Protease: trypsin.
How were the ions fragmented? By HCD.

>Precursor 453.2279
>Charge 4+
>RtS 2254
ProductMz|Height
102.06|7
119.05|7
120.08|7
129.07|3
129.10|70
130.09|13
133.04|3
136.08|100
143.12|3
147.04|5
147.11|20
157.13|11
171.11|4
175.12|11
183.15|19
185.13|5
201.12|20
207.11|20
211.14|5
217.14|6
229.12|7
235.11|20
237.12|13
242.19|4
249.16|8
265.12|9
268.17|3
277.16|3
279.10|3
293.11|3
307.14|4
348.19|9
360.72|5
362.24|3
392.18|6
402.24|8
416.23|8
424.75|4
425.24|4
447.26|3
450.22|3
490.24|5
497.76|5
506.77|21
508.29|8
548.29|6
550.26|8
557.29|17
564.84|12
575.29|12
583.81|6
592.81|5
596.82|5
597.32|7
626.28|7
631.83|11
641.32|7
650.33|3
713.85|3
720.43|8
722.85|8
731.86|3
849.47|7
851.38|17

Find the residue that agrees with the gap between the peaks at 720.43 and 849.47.
That is a gap of 129.04, so it matches glutamate (E) (residue mass 129.04).

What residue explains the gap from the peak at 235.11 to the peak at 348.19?
A difference of 113.08 is observed; it matches leucine or isoleucine (L/I), residue mass 113.08.

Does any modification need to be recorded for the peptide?
Nope.

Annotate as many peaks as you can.
147.11: y1+ +K | 362.24: y3+ +SK | 720.43: y6+ +TKE | 360.72: y6++ | 849.47: y7+ +E | 425.24: y7++ | 506.77: y8++ +Y | 557.29: y9++ +T | 592.81: y10++ +A | 650.33: y11++ +D | 731.86: y12++ +Y | 235.11: b2+ +YA | 348.19: b3+ +L | 626.28: b5+ +YD | 129.10: y1-H2O+ | 130.09: y1-NH3+ | 416.23: y7-H2O++ | 497.76: y8-H2O++ | 548.29: y9-H2O++ | 583.81: y10-H2O++ | 641.32: y11-H2O++ | 722.85: y12-H2O++ | 207.11: a2+ | 157.13: int. AL-CO | 185.13: int. AL | 237.12: int. TY-CO | 249.16: int. LY-CO | 265.12: int. TY | 277.16: int. LY | 279.10: int. YD | 293.11: int. YE | 392.18: int. LYD | 102.06: imm. E | 136.08: imm. Y

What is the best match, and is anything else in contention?
1. YALYDATYETKESKK - 0.99

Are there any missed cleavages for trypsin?
Missed cleavages: 2; C-terminal to K11 and K14.

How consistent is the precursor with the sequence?
Expected m/z 453.2281; deviation -0.4 ppm.

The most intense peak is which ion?
m/z 136.08 is due to imm. Y, that is, the immonium ion of tyrosine.